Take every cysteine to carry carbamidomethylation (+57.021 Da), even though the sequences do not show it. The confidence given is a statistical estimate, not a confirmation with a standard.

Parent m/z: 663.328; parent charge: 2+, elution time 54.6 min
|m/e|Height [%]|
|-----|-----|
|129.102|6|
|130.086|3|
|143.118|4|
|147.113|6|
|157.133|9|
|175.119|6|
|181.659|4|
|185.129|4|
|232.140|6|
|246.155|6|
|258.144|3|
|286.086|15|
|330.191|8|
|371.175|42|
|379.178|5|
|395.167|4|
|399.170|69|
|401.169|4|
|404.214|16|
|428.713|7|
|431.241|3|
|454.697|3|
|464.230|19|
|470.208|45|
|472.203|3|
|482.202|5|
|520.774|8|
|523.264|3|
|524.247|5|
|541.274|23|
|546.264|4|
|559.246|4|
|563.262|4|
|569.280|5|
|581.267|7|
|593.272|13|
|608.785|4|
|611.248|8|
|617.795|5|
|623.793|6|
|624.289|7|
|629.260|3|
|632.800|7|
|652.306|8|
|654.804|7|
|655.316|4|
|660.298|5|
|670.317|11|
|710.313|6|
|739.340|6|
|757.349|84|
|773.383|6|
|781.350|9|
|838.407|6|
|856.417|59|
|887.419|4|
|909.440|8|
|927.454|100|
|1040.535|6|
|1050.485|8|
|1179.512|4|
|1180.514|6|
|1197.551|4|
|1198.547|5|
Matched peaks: 175.12 is y1 | 232.14 is y2 | 559.25 is y5 | 660.30 is y6 | 773.38 is y7 | 887.42 is y8 | 1050.49 is y9 | 1180.51 is y10-17 | 1197.55 is y10 | 1198.55 is y10 iso1
Interpretation: KFYNLTPDDGR, 0.90
Formula: C59H88N16O19
Monoisotopic mass: 1324.6412 Da
Share of listed intensity explained: 7%
Bonds covered: 8 of 10
From protein: Cyclopropane mycolic acid synthase 2 (cmaA2, P9WPB5)
Position in protein: 168-178
Organism: Mycobacterium tuberculosis
Measured neutral mass: 1324.641 Da

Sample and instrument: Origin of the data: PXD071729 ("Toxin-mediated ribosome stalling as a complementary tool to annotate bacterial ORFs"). Origin (species): Mycobacterium tuberculosis H37Rv. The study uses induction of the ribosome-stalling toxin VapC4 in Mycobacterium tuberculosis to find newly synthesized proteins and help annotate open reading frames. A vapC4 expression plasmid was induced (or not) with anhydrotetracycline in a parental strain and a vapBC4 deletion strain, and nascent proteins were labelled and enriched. The digesting enzyme was trypsin. The mass spectrometer used for acquisition was Orbitrap Eclipse.